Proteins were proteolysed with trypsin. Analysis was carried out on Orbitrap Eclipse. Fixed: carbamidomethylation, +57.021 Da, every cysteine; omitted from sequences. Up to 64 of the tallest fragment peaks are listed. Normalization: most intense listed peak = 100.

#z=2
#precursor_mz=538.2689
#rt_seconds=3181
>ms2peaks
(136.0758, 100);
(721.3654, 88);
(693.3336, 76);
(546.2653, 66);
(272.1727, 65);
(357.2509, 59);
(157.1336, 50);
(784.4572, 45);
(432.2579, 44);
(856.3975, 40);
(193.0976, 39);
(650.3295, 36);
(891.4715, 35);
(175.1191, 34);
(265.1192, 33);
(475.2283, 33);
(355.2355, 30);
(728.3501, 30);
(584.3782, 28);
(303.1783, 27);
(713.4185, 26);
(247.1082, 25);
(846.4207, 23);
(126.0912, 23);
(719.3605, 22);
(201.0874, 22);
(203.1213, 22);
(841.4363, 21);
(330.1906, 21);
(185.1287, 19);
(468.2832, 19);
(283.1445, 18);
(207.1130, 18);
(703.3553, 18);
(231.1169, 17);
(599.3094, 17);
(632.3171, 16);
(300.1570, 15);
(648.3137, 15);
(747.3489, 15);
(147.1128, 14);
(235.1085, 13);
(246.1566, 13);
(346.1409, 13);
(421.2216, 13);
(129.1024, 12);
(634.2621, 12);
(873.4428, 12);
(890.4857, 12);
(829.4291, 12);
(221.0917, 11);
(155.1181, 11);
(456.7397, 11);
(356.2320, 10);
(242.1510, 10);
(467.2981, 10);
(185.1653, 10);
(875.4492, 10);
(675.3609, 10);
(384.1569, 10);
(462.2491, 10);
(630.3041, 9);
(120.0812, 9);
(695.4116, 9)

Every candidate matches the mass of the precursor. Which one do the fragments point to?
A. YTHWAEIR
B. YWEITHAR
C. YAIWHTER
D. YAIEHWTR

Best fit: D
Matched ions (b and y): 3 for A, 4 for B, 6 for C and 9 for D.

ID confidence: 99%
Peak identities:
y1 175.1191
y3 462.2491
y4 599.3094
y4^2 300.1570
y5 728.3501
y6 841.4363
y6^2 421.2216
y7^2 456.7397
b2 235.1085
a2 207.1130
imm(Y) 136.0758
Probable co-eluting peptide: GYYFAGDGAR (2+, m/z 538.74): b2 221.0917, y2 246.1566, y3 303.1783, b3 384.1569, y5 475.2283, y6 546.2653, y7 693.3336, y8 856.3975